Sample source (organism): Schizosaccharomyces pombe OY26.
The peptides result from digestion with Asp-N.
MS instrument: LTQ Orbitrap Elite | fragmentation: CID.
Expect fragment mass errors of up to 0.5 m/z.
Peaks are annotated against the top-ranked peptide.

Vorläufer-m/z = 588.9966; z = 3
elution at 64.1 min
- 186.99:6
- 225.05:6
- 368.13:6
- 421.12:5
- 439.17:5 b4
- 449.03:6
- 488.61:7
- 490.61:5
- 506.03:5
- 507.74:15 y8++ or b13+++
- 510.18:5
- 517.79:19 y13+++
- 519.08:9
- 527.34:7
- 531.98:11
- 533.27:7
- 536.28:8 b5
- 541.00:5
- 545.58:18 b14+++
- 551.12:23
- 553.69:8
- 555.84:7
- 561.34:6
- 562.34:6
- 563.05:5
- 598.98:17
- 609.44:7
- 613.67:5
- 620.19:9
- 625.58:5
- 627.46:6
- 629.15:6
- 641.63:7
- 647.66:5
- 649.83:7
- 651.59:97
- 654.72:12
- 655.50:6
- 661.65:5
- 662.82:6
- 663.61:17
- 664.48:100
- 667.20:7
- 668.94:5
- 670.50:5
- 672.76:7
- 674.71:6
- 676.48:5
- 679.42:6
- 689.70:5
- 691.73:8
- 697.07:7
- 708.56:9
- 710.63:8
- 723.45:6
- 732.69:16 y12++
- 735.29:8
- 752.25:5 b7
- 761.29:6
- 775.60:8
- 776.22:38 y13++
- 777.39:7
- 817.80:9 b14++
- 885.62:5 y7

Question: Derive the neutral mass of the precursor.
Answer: By the relation M = (m/z − 1.00728) × 3, M is 1763.968 Da.

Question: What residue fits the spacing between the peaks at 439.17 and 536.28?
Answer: The interval measures 97.11 and matches proline (P), residue mass 97.05.

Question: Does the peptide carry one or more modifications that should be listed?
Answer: No, nothing to report.

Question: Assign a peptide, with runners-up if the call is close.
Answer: DVSHPSEKGWRKLLL (prob. 99%)

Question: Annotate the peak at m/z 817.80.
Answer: The ion observed at m/z 817.80 is b14++. It represents the first 14 residues (DVSHPSEKGWRKLL), charge 2+.

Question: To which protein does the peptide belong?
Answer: Pyruvate carboxylase (pyr1, Q9UUE1), residues 539 to 553.

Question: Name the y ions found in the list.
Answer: y7, y12 and y13.

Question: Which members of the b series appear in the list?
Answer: b4, b5, b7 and b14.